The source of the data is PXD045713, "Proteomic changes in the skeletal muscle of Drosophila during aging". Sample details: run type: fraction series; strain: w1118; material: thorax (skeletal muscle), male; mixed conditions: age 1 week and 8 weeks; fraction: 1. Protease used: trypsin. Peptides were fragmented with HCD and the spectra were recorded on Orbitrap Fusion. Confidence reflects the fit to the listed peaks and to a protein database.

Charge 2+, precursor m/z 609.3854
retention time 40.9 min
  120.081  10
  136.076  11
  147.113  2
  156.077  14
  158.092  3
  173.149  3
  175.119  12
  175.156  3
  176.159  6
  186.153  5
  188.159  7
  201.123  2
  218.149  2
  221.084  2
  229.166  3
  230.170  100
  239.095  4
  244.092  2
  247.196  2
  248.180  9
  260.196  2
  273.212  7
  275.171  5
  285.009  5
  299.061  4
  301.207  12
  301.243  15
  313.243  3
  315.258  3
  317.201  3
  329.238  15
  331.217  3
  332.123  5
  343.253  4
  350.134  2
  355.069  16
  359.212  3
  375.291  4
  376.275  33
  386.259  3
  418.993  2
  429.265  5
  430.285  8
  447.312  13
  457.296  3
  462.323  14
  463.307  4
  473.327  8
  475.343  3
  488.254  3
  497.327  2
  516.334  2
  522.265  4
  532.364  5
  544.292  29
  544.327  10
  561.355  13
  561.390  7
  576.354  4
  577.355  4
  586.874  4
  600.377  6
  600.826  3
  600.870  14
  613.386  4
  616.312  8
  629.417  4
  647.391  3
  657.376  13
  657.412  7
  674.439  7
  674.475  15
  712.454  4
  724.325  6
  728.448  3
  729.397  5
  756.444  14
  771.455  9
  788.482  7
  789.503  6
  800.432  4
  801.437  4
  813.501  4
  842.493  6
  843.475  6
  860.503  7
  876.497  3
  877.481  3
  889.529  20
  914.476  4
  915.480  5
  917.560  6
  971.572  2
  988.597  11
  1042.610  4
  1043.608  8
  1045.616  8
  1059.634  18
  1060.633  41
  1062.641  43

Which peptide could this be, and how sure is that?
1) [TMT6plex]-VTNLNAK[TMT6plex]: very strong

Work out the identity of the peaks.
376.275 (y1+), 447.312 (y2+), 561.355 (y3+), 674.439 (y4+), 788.482 (y5+), 889.529 (y6+), 329.238 (b1+), 430.285 (b2+), 544.327 (b3+), 657.412 (b4+), 771.455 (b5+), 842.493 (b6+), 301.243 (a1+), 516.334 (a3+), 629.417 (a4+), 600.377 (parent-H2O++), 600.870 (parent-NH3++), 230.170 (whole tag)

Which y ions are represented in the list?
y1, y2, y3, y4, y5 and y6.

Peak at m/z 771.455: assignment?
m/z: 771.455 | Ion: b5+ | Description: the first 5 residues (VTNLN), charge 1+

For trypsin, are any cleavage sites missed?
Zero.

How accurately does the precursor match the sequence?
The computed m/z is 609.3845; the error is therefore +1.4 ppm.